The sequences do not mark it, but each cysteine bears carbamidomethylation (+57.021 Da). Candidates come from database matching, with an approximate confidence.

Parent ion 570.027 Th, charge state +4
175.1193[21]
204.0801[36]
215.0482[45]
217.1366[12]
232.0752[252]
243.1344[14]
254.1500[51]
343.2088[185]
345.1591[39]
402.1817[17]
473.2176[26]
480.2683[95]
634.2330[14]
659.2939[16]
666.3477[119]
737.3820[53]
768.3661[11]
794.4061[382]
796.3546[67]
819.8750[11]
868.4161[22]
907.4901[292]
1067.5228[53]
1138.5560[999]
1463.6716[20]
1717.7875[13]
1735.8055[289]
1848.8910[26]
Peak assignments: none
ID: none found

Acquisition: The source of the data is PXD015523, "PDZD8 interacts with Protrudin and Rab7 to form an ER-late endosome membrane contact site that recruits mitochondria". organism=Homo sapiens. Recorded for this sample: strain: HCT116; material: cells; treatment: DSP crosslinking; extract: immunoprecipitation, on-bead tryptic digest. The protease used was trypsin. Run on Q Exactive Plus. The peak lists were processed by MaxQuant, which moves fragments of known charge to their 1+ m/z.